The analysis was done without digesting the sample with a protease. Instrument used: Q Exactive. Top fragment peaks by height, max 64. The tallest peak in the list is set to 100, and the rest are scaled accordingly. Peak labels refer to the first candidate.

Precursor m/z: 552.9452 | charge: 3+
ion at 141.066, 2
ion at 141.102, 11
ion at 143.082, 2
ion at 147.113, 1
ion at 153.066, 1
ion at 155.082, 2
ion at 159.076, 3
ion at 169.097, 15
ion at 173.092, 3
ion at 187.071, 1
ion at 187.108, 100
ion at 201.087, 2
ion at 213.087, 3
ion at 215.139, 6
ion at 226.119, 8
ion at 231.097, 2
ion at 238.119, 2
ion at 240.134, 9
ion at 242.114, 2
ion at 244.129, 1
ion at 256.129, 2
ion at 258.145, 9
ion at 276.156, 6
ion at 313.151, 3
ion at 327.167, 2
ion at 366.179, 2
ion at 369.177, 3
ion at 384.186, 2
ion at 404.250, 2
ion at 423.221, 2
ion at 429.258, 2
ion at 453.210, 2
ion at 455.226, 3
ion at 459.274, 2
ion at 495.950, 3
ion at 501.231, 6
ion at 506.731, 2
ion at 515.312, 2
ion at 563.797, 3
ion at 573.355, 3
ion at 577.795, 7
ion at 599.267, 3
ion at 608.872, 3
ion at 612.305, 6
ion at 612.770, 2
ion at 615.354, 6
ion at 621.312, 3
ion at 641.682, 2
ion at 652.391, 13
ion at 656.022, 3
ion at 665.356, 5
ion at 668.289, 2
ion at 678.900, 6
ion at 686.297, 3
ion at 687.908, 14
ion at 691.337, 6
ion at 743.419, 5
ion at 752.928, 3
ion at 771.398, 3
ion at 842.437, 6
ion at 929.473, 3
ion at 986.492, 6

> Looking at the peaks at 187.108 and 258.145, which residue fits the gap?
Taking the difference yields 71.037, in agreement with alanine (A), residue mass 71.037.

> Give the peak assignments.
ion	m/z
y2	187.108
y3	258.145
b2	187.071
b5	501.231
b8	771.398
b9	842.437
b10	929.473
b11	986.492
b13(2+)	577.795
b14(2+)	621.312
y2-H2O	169.097
y3-H2O	240.134
y4-H2O	327.167
b4-NH3	369.177
b5-H2O(2+)	242.114
b6-NH3	612.305
b16-H2O(2+)	691.337
a2	159.076
AA internal	143.082
GP internal	155.082
GPA internal	226.119
PAS-H2O internal	238.119
DK internal	244.129
PAS internal	256.129
ASGP internal	313.151

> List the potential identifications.
1. ADKADKAAASGPASASAPA	99%

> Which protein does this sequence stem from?
Integral membrane protein 2C (Itm2c, Q91VK4, Mus musculus), residues 15 to 33.

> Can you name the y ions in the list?
y2 and y3.

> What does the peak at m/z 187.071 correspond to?
The peak at m/z 187.071 is b2: the first 2 residues (AD), charge 1+.

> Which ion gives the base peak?
The signal at m/z 187.108 corresponds to y2, namely the last 2 residues (PA), charge 1+.